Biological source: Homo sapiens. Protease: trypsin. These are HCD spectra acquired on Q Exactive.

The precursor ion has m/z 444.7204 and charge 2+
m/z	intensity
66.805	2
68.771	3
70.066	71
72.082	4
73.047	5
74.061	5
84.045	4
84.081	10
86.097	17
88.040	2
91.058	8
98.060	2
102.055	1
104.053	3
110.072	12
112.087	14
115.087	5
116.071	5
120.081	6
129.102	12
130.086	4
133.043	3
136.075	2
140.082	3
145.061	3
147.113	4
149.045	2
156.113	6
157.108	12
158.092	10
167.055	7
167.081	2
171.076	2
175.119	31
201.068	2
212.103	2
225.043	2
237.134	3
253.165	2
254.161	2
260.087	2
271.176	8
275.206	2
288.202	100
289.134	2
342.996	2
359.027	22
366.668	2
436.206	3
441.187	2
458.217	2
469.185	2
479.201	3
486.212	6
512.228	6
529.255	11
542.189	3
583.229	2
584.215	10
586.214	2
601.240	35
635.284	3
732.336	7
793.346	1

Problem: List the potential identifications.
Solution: RPCEDLR (prob. 98%)

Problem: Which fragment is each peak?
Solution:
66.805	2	unknown
68.771	3	unknown
70.066	71	imm P
72.082	4	unknown
73.047	5	unknown
74.061	5	unknown
84.045	4	imm E-H2O
84.081	10	unknown
86.097	17	imm L/I
88.040	2	imm D
91.058	8	unknown
98.060	2	unknown
102.055	1	imm E
104.053	3	unknown
110.072	12	unknown
112.087	14	imm R-NH3
115.087	5	unknown
116.071	5	unknown
120.081	6	unknown
129.102	12	unknown
130.086	4	unknown
133.043	3	unknown
136.075	2	unknown
140.082	3	unknown
145.061	3	unknown
147.113	4	unknown
149.045	2	unknown
156.113	6	unknown
157.108	12	y1-H2O
158.092	10	y1-NH3
167.055	7	unknown
167.081	2	unknown
171.076	2	unknown
175.119	31	y1
201.068	2	int(PC)
212.103	2	unknown
225.043	2	unknown
237.134	3	b2-NH3
253.165	2	unknown
254.161	2	b2
260.087	2	unknown
271.176	8	y2-NH3
275.206	2	unknown
288.202	100	y2
289.134	2	unknown
342.996	2	unknown
359.027	22	unknown
366.668	2	y6++
436.206	3	precursor-NH3++
441.187	2	unknown
458.217	2	a4
469.185	2	b4-NH3
479.201	3	unknown
486.212	6	b4
512.228	6	unknown
529.255	11	unknown
542.189	3	unknown
583.229	2	b5-H2O
584.215	10	b5-NH3
586.214	2	unknown
601.240	35	b5
635.284	3	y5
732.336	7	y6
793.346	1	unknown